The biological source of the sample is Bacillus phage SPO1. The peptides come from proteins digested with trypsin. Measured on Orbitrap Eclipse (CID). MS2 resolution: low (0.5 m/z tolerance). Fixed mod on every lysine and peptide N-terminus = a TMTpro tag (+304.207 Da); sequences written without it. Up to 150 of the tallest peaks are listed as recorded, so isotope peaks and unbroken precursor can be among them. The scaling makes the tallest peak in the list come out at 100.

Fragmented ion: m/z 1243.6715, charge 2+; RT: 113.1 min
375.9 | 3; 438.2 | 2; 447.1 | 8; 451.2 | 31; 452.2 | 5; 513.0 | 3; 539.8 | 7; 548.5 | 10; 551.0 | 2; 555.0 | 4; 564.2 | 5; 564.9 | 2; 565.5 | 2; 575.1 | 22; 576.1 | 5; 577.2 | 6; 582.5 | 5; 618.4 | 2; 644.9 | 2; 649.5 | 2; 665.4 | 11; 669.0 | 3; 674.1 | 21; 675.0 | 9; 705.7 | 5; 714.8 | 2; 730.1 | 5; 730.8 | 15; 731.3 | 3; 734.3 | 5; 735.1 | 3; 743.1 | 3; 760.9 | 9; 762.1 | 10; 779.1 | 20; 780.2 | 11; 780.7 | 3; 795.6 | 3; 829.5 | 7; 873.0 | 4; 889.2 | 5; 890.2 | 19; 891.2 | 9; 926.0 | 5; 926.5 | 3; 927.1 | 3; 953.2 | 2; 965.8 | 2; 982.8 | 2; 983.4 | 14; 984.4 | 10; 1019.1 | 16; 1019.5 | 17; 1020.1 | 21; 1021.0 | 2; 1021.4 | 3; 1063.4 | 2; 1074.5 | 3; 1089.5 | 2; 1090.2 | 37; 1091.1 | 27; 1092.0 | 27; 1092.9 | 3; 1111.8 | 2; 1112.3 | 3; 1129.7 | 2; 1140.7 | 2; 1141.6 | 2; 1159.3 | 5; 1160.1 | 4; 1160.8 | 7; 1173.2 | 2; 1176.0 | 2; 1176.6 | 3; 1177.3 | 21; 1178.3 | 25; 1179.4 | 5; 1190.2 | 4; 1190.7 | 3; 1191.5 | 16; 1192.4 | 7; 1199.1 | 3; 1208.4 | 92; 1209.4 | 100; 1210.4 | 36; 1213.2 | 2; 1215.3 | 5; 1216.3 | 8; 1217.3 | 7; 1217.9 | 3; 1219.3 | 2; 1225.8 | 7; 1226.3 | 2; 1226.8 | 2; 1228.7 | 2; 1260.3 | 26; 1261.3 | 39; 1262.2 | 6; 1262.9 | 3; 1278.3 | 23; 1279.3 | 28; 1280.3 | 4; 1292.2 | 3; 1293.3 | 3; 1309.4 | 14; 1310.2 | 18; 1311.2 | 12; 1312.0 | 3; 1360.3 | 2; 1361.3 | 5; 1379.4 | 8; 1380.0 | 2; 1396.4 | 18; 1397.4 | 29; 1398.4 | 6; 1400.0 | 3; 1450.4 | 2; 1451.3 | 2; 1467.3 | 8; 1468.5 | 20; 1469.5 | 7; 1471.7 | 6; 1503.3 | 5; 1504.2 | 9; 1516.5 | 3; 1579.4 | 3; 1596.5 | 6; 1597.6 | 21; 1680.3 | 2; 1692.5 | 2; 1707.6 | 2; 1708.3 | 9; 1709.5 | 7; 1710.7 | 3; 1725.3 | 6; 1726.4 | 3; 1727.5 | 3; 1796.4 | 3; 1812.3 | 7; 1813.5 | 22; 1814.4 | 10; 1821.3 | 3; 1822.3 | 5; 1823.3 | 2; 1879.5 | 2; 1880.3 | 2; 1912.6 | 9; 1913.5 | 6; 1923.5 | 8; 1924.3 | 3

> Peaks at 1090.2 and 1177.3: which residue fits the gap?
A gap of 87.1 fits serine (S), residue mass 87.0.

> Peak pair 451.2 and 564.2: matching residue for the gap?
The separation is 113.0, consistent with leucine or isoleucine (L/I) at residue mass 113.1.

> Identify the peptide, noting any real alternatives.
AAQVSEEASTPQGFNTLK (very high)

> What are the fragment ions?
375.9,b(1)
447.1,b(2)
451.2,y(1)
452.2,y(1) 13C
564.2,y(2)
575.1,b(3)
576.1,b(3) 13C
674.1,b(4)
675.0,b(4) 13C
743.1,b(5)-H2O
762.1,y(4)-NH3
779.1,y(4)
780.2,y(4) 13C
890.2,b(6)
891.2,b(6) 13C
926.5,y(5)
983.4,y(6)
984.4,y(6) 13C
1019.1,b(7)
1020.1,y(16)^2
1090.2,b(8)
1091.1,b(8) 13C
1159.3,b(9)-H2O
1160.1,b(9)-H2O 13C
1177.3,b(9)
1191.5,y(8)-NH3
1192.4,y(8)-NH3 13C
1208.4,y(8)
1260.3,b(10)-H2O
1261.3,b(10)-NH3
1262.2,b(10)-NH3 13C
1278.3,b(10)
1309.4,y(9)
1396.4,y(10)
1467.3,y(11)
1596.5,y(12)

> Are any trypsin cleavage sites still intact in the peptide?
There are none.

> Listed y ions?
y1, y2, y4, y5, y6, y8, y9, y10, y11, y12 and y16.